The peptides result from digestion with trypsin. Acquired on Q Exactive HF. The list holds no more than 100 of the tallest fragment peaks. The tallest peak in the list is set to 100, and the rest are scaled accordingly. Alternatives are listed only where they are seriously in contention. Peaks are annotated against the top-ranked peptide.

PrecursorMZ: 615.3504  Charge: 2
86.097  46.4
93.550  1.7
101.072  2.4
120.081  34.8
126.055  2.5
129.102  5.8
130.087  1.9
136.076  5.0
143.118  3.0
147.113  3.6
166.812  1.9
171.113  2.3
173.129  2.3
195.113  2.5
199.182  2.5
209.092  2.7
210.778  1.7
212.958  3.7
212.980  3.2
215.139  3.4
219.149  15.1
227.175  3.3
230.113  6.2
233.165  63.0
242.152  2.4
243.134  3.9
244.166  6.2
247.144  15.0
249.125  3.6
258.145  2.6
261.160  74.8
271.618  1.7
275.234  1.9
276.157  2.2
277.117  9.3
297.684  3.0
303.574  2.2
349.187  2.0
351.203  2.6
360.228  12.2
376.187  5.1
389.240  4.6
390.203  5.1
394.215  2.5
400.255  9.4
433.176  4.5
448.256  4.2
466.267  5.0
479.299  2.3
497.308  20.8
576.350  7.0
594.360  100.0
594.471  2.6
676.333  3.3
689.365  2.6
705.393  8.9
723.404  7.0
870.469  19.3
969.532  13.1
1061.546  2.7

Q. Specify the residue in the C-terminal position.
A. K, lysine.

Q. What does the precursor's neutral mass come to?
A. Mass (neutral) 1228.686 Da, computed as (m/z − 1.00728) × 2.

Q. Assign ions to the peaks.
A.
immonium L/I 86.097
immonium F 120.081
y1-H2O 129.102
y1-NH3 130.087
y1 147.113
PP internal 195.113
FV-CO internal 219.149
a2 233.165
FV internal 247.144
FE-CO internal 249.125
b2 261.160
FE internal 277.117
y6++ 297.684
PPPG internal 349.187
PPGV internal 351.203
b3 360.228
VFE internal 376.187
FVF internal 394.215
y4 400.255
PPPGV internal 448.256
y5 497.308
y6 594.360
y7-H2O 705.393
y7 723.404
y8 870.469
y9 969.532

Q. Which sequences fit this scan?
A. IFVFEPPPGVK
Reliability: 99%
Also possible: none

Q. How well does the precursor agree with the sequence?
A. Against the calculated m/z of 615.3501, the error is +0.5 ppm.

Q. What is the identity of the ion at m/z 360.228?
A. m/z 360.228 is assigned as b3, that is, the first 3 residues (IFV), charge 1+.